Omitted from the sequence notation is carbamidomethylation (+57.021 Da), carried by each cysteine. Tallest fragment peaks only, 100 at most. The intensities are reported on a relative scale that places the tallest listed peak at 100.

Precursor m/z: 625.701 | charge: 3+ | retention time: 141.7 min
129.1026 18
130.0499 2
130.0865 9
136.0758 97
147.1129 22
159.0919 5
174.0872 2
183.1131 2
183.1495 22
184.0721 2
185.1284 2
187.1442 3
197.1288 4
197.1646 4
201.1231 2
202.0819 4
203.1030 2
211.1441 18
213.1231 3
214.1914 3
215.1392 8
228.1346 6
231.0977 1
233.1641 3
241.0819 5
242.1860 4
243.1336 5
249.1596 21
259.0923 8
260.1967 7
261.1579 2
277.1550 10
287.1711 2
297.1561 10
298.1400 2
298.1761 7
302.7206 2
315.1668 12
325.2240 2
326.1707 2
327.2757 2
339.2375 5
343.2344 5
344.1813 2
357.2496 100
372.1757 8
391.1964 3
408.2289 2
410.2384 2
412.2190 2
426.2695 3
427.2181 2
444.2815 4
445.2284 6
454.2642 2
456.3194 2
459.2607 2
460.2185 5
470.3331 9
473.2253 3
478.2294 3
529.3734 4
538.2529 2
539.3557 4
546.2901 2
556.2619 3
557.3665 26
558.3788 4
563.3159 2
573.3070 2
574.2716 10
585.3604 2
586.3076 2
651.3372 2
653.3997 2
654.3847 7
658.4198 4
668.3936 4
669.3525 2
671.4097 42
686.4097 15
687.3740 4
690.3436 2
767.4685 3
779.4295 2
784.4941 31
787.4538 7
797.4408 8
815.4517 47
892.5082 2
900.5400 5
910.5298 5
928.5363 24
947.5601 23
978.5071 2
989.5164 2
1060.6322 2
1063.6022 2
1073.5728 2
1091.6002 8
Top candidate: KITTLEEIYLNSLPIK (prob. 0.99)
Monoisotopic mass: 1874.0765 Da
Share of listed intensity explained: 89%
Bonds covered: 13 of 15
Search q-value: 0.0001
Protein: Small ribosomal subunit protein uS5 (rps-2, P51403)
Location: 71-86
Organism: Caenorhabditis elegans
Precursor neutral mass: 1874.081 Da
Order taken from the database: K1-I2, N11-S12
Labelled peaks: 147.11 y_1 | 260.20 y_2 | 357.25 y_3 | 470.33 y_4 | 671.41 y_6 | 784.49 y_7 | 947.56 y_8 | 1060.63 y_9 | 242.19 b_2 | 343.23 b_3 | 444.28 b_4 | 557.37 b_5 | 686.41 b_6 | 815.45 b_7 | 408.23 b_7++ | 928.54 b_8 | 1091.60 b_9 | 129.10 y_1-H2O | 130.09 y_1-NH3 | 339.24 y_3-H2O | 653.40 y_6-H2O | 654.38 y_6-NH3 | 767.47 y_7-NH3 | 325.22 b_3-H2O | 426.27 b_4-H2O | 539.36 b_5-H2O | 668.39 b_6-H2O | 797.44 b_7-H2O | 910.53 b_8-H2O | 214.19 a_2 | 529.37 a_5 | 787.45 a_7 | 900.54 a_8 | 1063.60 a_9 | 174.09 int(NS-CO) | 183.11 int(SL-H2O) | 183.15 int(LP-CO) | 184.07 int(NS-H2O) | 187.14 int(IT-CO) | 197.13 int(IT-H2O) | 201.12 int(SL) | 202.08 int(NS) | 203.10 int(TT) | 211.14 int(LP) | 215.14 int(IT) | 228.13 int(LN) | 231.10 int(EE-CO) | 241.08 int(EE-H2O) | 243.13 int(LE) | 249.16 int(IY-CO) | 259.09 int(EE) | 277.16 int(IY) | 297.16 int(LNS-H2O) | 298.18 int(SLP) | 315.17 int(LNS) | 326.17 int(TLE-H2O) | 344.18 int(TLE) | 372.18 int(LEE) | 391.20 int(YLN) | 412.22 int(NSLP) | 445.23 int(TTLE) | 473.23 int(TLEE) | 478.23 int(YLNS) | 136.08 immonium Y

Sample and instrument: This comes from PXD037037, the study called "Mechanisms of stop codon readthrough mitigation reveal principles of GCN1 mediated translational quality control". Species listed for the study: Caenorhabditis elegans and Homo sapiens. The sample was digested using trypsin. Instrument and fragmentation method: Q Exactive HF, HCD.